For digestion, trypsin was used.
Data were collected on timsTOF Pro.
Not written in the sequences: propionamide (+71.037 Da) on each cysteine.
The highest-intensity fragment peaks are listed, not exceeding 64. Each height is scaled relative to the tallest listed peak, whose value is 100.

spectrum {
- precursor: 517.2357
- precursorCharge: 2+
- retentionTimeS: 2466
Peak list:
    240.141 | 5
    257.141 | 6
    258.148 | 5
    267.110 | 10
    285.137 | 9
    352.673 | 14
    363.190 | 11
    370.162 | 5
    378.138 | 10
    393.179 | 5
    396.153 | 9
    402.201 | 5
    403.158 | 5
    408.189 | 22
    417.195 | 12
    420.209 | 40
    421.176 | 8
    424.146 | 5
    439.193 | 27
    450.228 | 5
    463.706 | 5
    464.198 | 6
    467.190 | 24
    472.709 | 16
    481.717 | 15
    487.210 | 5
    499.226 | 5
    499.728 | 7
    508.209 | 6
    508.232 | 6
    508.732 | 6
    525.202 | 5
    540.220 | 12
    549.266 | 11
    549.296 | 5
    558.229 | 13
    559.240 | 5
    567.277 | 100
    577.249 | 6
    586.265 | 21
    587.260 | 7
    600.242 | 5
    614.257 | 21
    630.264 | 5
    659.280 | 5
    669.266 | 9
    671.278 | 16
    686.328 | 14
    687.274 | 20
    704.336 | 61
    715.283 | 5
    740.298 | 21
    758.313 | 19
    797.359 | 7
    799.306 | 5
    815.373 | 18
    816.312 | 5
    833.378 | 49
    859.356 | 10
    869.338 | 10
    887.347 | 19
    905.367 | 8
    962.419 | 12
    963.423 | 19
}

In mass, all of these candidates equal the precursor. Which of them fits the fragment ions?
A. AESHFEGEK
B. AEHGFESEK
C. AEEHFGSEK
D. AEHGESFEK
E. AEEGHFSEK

C, namely AEEHFGSEK. Matched b and y ions by option: 6 for A, 8 for B, 14 for C, 6 for D and 10 for E.

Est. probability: 0.99
Fragment annotation:
y5	567.277
y6	704.336
y7	833.378
y4	420.209
a4	439.193
b4	467.190
y7-18(2+)	408.189
b7-18	740.298
a5	586.265
b5	614.257
b8	887.347
b7	758.313
y7-18	815.373
b6	671.278
y8-18(2+)	472.709
y8(2+)	481.717
y6-18	686.328
y6(2+)	352.673
y7(2+)	417.195
y8	962.419
y3	363.190
y5-18	549.266
b8-18	869.338
internal-EH	267.110
a8	859.356
internal-EEH	396.153
internal-HF	285.137
internal-FGSE	421.176
parent-18(2+) isotope	508.732
internal-HF-28	257.141
parent-18(2+)	508.232
y4-18	402.201
y2-18	258.148